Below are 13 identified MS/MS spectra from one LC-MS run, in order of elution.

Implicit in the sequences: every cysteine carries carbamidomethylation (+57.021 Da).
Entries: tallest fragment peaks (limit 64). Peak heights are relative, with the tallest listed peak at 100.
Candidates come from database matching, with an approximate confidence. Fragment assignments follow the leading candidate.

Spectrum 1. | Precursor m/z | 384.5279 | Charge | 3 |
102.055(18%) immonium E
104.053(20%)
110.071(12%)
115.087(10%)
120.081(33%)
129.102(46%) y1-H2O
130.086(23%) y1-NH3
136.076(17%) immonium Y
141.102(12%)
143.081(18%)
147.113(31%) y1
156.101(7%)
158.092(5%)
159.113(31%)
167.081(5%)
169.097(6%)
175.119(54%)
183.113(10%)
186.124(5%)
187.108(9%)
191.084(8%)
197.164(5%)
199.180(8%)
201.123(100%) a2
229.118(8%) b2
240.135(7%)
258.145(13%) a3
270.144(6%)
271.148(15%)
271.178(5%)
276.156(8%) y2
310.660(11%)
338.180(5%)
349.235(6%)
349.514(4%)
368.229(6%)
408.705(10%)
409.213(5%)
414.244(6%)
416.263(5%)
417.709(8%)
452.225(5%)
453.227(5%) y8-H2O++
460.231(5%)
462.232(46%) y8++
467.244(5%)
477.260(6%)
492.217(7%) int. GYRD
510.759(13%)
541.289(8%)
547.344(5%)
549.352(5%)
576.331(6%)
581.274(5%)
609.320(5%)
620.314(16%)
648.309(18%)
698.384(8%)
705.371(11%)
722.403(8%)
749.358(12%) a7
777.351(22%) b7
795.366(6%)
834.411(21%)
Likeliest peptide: DLGYRDGVEK 0.90
PTMs: none
Molecular formula: C49H78N14O18
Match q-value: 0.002
Protein's organism: Mus musculus

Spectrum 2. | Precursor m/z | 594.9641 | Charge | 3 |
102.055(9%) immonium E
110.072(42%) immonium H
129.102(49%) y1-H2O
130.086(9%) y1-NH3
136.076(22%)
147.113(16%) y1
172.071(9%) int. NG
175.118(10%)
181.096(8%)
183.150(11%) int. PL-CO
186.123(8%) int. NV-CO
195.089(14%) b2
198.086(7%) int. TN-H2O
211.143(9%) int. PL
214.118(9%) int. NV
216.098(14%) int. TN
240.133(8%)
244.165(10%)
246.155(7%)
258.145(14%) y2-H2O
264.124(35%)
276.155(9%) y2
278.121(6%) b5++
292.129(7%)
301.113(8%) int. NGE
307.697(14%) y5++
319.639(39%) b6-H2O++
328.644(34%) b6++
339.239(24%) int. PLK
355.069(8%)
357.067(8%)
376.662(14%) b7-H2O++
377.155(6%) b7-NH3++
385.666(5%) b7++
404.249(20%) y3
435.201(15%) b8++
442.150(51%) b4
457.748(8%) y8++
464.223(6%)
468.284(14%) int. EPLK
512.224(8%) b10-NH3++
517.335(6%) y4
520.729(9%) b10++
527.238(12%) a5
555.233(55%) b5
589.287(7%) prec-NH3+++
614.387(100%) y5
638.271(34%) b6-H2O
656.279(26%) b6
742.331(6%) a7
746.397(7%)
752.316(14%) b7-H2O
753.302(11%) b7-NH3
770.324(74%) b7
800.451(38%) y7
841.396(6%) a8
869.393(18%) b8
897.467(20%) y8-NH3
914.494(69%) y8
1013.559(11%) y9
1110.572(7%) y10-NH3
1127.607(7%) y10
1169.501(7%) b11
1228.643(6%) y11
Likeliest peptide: HGSCITNVNGEPLKEK 0.99
PTMs: only the fixed ones
Molecular formula: C74H123N23O26S
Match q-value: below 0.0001

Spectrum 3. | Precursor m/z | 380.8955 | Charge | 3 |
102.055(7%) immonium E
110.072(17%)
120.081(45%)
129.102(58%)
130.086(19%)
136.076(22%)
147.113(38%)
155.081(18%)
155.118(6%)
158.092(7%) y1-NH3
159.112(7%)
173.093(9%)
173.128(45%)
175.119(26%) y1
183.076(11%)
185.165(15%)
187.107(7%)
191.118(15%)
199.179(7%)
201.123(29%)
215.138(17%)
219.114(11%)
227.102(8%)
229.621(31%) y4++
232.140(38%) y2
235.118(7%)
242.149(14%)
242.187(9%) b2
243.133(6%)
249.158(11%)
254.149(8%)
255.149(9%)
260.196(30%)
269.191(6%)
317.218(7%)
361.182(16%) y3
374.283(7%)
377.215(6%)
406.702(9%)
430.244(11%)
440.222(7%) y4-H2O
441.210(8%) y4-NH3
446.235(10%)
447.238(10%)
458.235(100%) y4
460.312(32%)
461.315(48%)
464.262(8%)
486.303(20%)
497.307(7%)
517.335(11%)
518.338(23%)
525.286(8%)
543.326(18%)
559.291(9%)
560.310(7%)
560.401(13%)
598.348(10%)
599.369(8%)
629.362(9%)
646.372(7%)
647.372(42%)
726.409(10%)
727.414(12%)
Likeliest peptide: LKLQVTPEGR 0.99
PTMs: none
Molecular formula: C50H89N15O15
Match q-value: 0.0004
Protein's organism: Mus musculus

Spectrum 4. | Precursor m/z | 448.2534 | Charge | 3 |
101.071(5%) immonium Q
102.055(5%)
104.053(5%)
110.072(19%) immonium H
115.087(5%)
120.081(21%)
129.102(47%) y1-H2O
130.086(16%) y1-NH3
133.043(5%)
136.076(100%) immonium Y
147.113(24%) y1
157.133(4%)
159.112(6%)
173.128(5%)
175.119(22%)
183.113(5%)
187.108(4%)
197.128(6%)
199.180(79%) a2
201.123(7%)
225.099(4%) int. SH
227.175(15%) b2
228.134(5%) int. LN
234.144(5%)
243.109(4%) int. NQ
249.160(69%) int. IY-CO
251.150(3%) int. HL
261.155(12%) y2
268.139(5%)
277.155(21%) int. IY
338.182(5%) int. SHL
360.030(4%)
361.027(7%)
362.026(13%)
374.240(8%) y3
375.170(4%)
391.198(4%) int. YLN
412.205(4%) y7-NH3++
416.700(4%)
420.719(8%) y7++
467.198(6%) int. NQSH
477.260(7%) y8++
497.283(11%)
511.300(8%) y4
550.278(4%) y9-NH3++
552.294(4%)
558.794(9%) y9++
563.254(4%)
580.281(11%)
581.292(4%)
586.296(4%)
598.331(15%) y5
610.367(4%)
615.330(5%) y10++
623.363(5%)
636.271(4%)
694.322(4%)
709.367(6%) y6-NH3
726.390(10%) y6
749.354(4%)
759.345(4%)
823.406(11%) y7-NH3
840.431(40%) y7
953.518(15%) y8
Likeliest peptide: IIYLNQSHLNK 0.99
PTMs: none
Molecular formula: C61H99N17O17
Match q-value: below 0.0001

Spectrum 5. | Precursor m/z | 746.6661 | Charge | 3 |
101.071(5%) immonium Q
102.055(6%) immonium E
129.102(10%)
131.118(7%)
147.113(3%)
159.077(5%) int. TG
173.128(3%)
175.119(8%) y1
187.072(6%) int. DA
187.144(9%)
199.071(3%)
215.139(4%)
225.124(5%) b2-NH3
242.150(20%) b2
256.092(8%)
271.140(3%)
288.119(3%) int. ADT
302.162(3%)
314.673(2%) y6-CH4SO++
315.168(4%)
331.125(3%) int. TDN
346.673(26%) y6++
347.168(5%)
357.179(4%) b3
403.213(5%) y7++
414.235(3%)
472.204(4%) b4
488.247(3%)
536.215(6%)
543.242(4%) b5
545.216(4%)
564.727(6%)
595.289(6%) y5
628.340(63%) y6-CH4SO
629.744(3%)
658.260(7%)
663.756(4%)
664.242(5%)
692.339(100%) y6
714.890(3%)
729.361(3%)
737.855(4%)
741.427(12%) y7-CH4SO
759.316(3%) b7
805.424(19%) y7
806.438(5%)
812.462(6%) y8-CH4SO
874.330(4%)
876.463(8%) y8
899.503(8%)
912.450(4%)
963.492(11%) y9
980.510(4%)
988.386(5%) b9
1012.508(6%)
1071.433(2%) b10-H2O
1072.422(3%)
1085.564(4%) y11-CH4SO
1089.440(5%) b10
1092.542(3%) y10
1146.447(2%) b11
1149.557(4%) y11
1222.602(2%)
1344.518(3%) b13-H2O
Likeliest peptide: LQDDADTDNTGESALPTM[+15.9949]TAR 0.99
PTMs: oxidation on M18
Molecular formula: C88H144N26O40S
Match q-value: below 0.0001
Protein's organism: Mus musculus

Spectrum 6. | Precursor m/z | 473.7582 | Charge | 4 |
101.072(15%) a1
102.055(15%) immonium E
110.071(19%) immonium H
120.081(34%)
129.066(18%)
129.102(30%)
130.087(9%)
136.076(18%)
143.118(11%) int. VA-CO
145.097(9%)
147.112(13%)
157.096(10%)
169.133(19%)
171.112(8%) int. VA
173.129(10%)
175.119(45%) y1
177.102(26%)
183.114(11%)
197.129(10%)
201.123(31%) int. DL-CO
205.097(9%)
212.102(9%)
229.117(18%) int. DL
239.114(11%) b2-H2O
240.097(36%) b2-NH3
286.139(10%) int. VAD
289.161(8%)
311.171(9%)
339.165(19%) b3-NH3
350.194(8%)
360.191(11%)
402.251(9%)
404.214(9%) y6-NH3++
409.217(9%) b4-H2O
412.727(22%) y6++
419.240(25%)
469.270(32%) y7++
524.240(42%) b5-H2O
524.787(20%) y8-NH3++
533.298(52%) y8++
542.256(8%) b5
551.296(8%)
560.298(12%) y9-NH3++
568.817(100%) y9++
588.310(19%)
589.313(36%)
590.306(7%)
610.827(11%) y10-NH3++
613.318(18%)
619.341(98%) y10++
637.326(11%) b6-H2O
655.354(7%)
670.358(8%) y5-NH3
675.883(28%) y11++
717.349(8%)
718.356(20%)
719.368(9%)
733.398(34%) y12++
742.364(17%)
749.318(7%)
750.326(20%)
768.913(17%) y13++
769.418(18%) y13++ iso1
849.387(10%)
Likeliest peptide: QQVADLTAQLHELNRR 0.99
PTMs: none
Molecular formula: C79H134N28O26
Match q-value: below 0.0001
Protein's organism: Mus musculus

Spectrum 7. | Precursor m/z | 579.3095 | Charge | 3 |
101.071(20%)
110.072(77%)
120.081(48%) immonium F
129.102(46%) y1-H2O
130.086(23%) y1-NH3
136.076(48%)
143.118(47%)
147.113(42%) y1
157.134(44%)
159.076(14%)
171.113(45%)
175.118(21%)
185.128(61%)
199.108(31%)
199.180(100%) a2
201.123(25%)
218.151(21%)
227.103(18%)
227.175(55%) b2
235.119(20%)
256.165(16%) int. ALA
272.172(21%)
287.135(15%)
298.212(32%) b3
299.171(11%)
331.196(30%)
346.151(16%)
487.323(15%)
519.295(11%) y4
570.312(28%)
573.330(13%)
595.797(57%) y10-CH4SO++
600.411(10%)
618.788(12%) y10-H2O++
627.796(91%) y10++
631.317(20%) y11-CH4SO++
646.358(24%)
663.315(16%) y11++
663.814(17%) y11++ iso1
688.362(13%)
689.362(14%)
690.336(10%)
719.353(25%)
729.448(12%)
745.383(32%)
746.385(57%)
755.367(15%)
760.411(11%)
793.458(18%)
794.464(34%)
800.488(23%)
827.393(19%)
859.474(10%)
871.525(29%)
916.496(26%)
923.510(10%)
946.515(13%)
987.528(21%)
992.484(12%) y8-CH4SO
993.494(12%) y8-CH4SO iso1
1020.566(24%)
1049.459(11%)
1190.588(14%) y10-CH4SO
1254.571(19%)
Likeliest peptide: ILALAPTFEM[+15.9949]NPM[+15.9949]KK 0.90
PTMs: oxidation on M10 and oxidation on M13
Molecular formula: C78H130N18O22S2
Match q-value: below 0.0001
Protein's organism: Mus musculus

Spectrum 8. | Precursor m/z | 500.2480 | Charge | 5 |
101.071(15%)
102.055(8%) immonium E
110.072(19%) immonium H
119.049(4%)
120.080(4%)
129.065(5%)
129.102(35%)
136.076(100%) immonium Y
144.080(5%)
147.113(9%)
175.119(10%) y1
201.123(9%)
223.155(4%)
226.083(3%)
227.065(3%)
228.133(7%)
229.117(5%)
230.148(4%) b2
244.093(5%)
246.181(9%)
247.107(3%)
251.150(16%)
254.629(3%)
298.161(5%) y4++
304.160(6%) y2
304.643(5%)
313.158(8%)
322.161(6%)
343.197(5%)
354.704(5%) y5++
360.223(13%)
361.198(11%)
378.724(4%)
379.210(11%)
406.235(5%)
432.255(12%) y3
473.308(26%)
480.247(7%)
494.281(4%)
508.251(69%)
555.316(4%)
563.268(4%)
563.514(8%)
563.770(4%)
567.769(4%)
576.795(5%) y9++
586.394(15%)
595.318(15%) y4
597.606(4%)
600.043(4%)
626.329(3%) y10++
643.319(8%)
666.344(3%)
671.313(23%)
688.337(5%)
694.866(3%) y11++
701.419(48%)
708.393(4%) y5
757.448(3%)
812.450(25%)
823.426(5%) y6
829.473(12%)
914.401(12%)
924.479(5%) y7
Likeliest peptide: TKENSPHWEHVDLTDIYKER 0.99
PTMs: none
Molecular formula: C110H165N31O36
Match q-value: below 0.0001
Protein's organism: Mus musculus

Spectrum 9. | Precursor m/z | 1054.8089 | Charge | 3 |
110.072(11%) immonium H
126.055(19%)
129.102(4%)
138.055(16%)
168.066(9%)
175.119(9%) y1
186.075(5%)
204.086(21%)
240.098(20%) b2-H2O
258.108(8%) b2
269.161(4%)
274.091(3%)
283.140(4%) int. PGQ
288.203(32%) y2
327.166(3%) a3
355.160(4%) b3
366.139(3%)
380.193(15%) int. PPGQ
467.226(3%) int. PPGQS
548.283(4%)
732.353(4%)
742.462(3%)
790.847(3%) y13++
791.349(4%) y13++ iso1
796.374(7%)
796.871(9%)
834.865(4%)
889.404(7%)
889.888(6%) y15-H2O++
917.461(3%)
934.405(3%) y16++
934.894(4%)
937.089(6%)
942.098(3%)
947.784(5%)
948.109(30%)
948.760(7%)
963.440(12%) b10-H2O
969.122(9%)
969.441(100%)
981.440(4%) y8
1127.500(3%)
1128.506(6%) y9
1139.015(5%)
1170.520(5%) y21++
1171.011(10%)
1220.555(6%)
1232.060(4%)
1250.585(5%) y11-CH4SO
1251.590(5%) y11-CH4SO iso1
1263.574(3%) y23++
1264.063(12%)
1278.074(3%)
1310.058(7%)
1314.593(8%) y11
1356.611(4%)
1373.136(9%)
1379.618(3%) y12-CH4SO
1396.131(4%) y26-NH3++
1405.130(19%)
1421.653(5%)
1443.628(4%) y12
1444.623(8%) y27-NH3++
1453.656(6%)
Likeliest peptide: [+42.0106]-TNPPGQSVSANTVAESHEGEFGCTLM[+15.9949]DLR 0.90
PTMs: acetylation on the N-terminus and oxidation on M26
Molecular formula: C130H204N38O50S2
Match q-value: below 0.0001
Protein's organism: Mus musculus

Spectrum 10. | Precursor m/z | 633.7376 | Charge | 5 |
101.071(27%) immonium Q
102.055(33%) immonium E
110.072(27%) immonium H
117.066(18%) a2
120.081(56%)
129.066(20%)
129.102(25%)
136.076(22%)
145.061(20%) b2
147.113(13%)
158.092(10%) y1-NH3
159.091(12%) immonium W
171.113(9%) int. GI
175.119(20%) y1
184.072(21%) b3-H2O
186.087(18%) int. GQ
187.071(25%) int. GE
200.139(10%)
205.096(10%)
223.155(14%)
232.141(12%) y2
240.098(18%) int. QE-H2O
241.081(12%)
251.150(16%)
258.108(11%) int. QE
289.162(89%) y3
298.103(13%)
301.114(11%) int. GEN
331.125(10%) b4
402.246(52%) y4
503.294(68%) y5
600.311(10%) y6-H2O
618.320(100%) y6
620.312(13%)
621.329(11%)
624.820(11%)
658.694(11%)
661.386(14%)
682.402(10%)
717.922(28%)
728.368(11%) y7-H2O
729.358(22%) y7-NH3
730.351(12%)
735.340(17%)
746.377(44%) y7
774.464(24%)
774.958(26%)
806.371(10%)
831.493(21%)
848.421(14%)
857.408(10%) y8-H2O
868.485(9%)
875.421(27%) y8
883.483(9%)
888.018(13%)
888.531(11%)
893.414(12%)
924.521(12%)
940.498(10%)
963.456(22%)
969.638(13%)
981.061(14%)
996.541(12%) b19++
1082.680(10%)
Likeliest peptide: GSGENLAAWHPIKPHGILILGQEQDTLGGR 0.90
PTMs: none
Molecular formula: C140H222N42O42
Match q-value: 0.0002

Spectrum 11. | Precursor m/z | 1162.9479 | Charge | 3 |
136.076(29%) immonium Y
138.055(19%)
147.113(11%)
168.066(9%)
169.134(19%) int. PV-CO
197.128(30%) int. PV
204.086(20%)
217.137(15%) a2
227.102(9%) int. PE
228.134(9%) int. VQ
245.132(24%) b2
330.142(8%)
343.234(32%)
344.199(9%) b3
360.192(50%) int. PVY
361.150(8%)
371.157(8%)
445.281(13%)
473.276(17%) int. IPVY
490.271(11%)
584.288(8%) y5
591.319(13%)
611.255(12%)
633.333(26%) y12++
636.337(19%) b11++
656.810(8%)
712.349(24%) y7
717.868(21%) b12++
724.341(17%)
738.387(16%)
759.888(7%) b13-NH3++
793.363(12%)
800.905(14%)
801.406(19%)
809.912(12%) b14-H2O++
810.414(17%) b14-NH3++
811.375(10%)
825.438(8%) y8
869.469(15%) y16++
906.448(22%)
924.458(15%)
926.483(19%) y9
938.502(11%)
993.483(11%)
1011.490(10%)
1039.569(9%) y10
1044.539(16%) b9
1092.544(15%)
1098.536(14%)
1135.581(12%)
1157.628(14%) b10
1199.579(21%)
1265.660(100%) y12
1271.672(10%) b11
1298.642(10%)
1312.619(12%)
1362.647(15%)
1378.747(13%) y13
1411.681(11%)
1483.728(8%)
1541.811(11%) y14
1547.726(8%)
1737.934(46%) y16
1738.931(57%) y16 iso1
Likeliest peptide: MLVQDKTEVLNYTTIPVYLPEITIGAHQGSR 0.99
PTMs: none
Molecular formula: C156H252N40O48S
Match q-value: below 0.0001
Protein's organism: Mus musculus
Probably co-isolated: ASWHELSISVSDVSLSDEGQYTCSLFTM[+15.9949]PVK, 3+, precursor 1163.88. Ions: 147.113 = y1 | 343.234 = y3 | 490.271 = y4 | 591.319 = y5 | 611.255 = b5 | 724.341 = b6 | 738.387 = y6 | 811.375 = b7 | 924.458 = b8 | 938.502 = y8 | 1011.490 = b9 | 1098.536 = y9 | 1199.579 = y10 | 1312.619 = b12 | 1362.647 = y11 | 1411.681 = b13 | 1547.726 = y13

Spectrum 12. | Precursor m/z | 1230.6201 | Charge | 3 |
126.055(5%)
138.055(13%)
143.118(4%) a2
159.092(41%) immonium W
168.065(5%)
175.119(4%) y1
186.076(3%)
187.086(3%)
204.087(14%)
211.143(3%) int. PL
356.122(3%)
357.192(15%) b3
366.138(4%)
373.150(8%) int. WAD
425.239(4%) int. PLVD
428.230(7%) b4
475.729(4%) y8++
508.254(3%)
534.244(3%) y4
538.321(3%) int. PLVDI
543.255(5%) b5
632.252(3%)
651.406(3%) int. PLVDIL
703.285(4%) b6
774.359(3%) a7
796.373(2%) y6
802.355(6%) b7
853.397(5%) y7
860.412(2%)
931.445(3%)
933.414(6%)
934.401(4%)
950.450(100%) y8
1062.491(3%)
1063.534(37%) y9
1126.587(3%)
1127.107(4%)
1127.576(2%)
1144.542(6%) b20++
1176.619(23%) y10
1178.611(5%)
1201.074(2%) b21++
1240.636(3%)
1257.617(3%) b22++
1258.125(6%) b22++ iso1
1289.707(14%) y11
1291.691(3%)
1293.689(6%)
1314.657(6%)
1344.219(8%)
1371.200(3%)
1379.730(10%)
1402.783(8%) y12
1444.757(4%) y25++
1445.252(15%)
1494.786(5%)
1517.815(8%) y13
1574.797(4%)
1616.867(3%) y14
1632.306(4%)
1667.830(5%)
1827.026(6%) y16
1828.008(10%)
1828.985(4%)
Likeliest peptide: GLWADCVMATGLYHCKPLVDILILPGYVQACR 0.99
PTMs: only the fixed ones
Molecular formula: C166H261N43O44S4
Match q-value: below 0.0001
Protein's organism: Mus musculus

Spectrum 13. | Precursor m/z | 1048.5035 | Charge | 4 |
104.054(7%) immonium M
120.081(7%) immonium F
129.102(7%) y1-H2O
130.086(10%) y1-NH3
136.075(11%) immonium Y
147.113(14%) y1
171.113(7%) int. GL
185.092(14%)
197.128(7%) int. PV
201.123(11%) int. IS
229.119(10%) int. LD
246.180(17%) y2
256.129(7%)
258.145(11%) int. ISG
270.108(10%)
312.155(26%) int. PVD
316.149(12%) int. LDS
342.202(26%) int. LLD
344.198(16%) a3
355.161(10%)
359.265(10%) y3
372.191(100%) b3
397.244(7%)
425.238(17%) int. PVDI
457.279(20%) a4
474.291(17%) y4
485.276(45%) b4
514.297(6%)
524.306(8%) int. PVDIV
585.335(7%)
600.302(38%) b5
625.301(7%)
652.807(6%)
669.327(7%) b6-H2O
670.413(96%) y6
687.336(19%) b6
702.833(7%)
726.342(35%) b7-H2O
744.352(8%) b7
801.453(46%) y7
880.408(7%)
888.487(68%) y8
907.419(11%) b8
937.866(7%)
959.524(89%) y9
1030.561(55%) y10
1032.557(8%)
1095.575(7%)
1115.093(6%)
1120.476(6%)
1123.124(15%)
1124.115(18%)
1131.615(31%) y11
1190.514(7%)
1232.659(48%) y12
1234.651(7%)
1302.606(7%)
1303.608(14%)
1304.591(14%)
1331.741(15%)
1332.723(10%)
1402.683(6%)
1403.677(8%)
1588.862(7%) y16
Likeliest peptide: [-17.0265]-QFLLDSGYFSDNILCHFCASMISGLVTTAASMPVDIVK 0.99
PTMs: cyclisation to pyroglutamate on the N-terminus
Molecular formula: C187H288N44O57S4
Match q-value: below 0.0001
Protein's organism: Mus musculus

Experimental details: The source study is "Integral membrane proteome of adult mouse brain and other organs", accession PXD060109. The sample comes from Mus musculus. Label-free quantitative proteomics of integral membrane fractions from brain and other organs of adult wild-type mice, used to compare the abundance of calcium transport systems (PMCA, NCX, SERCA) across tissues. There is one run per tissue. The sample: genotype: wild type; material: forebrain; extract: integral membrane fraction (carbonate-extracted); time: adult. Protease for the digest: trypsin.